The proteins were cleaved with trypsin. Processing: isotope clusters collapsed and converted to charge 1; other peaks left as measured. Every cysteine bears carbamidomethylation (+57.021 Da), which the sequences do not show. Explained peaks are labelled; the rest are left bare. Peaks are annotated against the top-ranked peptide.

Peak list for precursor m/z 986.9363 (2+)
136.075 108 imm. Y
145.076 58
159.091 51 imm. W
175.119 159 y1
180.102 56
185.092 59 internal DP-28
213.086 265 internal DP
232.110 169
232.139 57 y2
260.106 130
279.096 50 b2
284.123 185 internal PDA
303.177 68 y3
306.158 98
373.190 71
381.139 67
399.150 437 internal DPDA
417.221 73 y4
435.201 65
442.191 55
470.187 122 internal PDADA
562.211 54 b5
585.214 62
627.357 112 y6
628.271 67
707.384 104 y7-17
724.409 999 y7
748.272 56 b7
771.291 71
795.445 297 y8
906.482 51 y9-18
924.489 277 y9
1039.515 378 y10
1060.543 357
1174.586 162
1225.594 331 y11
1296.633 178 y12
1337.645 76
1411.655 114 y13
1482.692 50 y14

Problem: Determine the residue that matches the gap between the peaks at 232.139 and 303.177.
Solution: They sit 71.038 apart, and that matches alanine (A) (residue mass 71.037).

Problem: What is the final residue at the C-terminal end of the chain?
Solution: That is arginine (R).

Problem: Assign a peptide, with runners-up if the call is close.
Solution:
- YDPDADAWDEAPPLNAGR, 0.99

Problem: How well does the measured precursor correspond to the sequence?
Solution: The error is -0.9 ppm relative to the theoretical m/z of 986.9372.

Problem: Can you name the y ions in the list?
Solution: y1, y2, y3, y4, y6, y7, y8, y9, y10, y11, y12, y13 and y14.

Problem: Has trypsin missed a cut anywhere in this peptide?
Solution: Zero.